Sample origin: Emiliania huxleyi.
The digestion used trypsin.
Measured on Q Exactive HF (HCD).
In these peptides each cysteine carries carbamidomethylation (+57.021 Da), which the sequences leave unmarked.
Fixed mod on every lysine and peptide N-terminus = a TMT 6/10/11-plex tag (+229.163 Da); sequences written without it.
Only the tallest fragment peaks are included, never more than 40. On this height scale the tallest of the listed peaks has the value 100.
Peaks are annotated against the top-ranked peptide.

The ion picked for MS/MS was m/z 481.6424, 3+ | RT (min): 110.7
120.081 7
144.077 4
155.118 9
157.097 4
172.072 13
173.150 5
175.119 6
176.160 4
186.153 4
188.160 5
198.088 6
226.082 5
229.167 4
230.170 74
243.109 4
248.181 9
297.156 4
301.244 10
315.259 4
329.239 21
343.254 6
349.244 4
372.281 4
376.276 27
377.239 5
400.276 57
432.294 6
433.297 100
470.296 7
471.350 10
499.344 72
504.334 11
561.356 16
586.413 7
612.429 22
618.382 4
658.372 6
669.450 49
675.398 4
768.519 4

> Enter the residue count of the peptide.
11 amino acid residues.

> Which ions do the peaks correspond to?
- 376.276: y1
- 433.297: y2
- 504.334: y3
- 561.356: y4
- 675.398: y5
- 329.239: b1
- 400.276: b2
- 499.344: b3
- 612.429: b4
- 669.450: b5
- 768.519: b6
- 658.372: y5-NH3
- 301.244: a1
- 372.281: a2
- 471.350: a3
- 144.077: internal-NG-CO
- 157.097: internal-GV
- 172.072: internal-NG
- 243.109: internal-NGA
- 230.170: whole tag

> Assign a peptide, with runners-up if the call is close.
VAVIGVNGAGK
Probability correct: 0.99

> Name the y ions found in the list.
y1, y2, y3, y4 and y5.